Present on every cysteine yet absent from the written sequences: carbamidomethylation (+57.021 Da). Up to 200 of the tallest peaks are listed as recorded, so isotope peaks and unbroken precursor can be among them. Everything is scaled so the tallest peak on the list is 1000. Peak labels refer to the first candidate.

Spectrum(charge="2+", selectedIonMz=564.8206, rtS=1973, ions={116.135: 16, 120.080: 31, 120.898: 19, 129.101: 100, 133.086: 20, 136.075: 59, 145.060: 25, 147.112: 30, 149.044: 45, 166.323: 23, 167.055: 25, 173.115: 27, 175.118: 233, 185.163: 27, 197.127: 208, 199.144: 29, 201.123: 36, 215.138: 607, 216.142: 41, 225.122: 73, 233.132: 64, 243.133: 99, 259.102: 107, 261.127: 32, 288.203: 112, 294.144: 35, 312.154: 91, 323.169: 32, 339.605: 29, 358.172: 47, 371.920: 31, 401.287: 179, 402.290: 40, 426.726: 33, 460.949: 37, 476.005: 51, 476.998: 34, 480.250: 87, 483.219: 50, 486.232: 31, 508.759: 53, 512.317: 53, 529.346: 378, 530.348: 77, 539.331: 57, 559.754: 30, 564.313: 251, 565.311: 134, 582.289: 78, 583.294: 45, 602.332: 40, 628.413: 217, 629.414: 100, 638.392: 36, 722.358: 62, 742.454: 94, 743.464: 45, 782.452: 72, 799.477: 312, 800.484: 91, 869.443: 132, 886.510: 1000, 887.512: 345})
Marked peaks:
- internal SG, 145.06
- y1, 175.12
- internal LS, 201.12
- a2, 215.14
- a2+i, 216.14
- b2-H2O, 225.12
- b2, 243.13
- internal SGN, 259.10
- y2, 288.20
- b3-H2O, 312.15
- internal SGNV, 358.17
- y3, 401.29
- y3+i, 402.29
- b5-H2O, 483.22
- y4-NH3, 512.32
- y4, 529.35
- y4+i, 530.35
- b6-H2O, 582.29
- b6-H2O+i, 583.29
- y5, 628.41
- y5+i, 629.41
- y6, 742.45
- y6+i, 743.46
- y7-NH3, 782.45
- y7, 799.48
- y7+i, 800.48
- y8, 886.51
- y8+i, 887.51
Putative peptide: ELSGNVQLLR 0.99
Chemical formula: C48H85N15O16
Monoisotopic mass: 1127.6299 Da
Matched intensity: 70%
Measured neutral mass: 1127.627 Da

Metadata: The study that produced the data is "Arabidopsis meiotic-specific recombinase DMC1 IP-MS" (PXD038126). The analysed material came from Arabidopsis thaliana. Anti-FLAG immunoprecipitation; reduction with DTT, acrylamide alkylation, FASP trypsin digestion; nanoLC (EASY-nLC 1200, C18) coupled to Orbitrap Fusion Lumos, HCD data-dependent MS/MS; Proteome Discoverer/Mascot search with lysine ubiquitination. Sample details: treatment: anti-FLAG immunoprecipitation. The enzyme used for digestion was trypsin. Note that the data were acquired on Orbitrap Fusion Lumos with HCD fragmentation.